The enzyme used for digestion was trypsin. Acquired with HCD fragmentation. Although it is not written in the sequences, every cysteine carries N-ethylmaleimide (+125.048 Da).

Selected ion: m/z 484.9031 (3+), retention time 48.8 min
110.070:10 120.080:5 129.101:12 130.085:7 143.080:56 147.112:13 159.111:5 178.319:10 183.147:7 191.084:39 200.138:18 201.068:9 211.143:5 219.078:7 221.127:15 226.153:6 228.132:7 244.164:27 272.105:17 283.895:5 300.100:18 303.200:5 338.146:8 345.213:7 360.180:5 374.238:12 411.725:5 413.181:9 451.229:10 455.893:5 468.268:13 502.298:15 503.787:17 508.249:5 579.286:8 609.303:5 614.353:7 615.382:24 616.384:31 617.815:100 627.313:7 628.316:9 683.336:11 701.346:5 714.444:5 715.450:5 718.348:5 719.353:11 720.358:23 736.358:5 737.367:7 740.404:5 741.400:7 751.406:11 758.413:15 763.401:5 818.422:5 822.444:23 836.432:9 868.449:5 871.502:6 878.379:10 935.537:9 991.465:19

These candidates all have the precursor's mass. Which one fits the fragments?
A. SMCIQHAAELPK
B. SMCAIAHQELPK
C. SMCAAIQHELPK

Selected: B, SMCAIAHQELPK. A count of matched b and y ions gives 6 for A, 12 for B and 9 for C.

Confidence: 0.99
Fragment matches: H immonium (110.070), y1-H2O+ (129.101), y1-NH3+ (130.085), y1+ (147.112), a2+ (191.084), b2-H2O+ (201.068), b2+ (219.078), y2-H2O+ (226.153), y2+ (244.164), y7++ (411.725), int CAI (413.181), y11+++ (455.893), y8++ (468.268), y9++ (503.787), int HQEL (508.249), y10-NH3++ (609.303), y5+ (614.353), y10++ (617.815), y11++ (683.336), y6+ (751.406), y7+ (822.444), y8+ (935.537)